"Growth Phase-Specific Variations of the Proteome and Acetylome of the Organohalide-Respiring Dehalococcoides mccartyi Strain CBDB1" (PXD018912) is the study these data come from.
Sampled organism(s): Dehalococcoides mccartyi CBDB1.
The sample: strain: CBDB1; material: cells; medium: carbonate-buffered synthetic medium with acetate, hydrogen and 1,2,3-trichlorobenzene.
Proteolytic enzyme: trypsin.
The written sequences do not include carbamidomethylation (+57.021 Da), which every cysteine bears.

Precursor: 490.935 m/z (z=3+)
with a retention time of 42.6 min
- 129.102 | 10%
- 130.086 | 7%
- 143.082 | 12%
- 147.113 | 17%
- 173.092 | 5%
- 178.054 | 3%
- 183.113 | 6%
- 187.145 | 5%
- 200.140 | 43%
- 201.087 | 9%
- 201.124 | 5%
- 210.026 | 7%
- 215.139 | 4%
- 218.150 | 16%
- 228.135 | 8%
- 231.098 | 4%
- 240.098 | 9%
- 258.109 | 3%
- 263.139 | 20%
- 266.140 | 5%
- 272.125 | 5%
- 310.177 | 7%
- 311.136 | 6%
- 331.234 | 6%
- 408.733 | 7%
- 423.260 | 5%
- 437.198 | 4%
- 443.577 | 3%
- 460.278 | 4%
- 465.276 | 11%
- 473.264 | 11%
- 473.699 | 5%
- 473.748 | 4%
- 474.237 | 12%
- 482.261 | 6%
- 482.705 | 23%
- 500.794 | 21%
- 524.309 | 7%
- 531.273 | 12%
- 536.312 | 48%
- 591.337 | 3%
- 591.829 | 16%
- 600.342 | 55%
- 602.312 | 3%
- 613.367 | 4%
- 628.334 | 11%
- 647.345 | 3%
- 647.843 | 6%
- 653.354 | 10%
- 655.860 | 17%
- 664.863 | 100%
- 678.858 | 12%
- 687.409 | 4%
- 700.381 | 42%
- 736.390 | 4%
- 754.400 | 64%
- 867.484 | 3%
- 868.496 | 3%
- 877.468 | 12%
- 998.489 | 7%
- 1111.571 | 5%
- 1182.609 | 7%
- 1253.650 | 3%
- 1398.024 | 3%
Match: AAEQAAIRAEEIAK, 99%
Mods: none
Calculated mass: 1469.7838 Da
Matched intensity: 59%
Bond coverage: 11 of 13
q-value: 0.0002
Protein: Methyl-accepting transducer domain-containing protein (cbdbA728, A0A916P4J0)
Peak assignments:
mz,ion
664.863,y12(2+)
600.342,y11(2+)
536.312,y10(2+)
200.140,y2-H2O
700.381,y13(2+)
500.794,y9(2+)
147.113,y1
655.860,y12-H2O(2+)
591.829,y11-NH3(2+)
218.150,y2
143.082,b2
465.276,y8(2+)
129.102,y1-H2O
240.098,internal EQ-H2O
201.087,internal AE
130.086,y1-NH3
408.733,y7(2+)
331.234,y3
173.092,internal AE-CO
272.125,b3
201.124,y2-NH3
460.278,y4
591.337,y11-H2O(2+)
258.109,internal EQ
443.577,y12(3+)
1253.650,b12
Another precursor seems to contribute: NLTETLYK, 2+, precursor 491.27. Ions: b2 228.135, y2 310.177, y3 423.260, y4 524.309, y5 653.354, y6 754.400, y7 867.484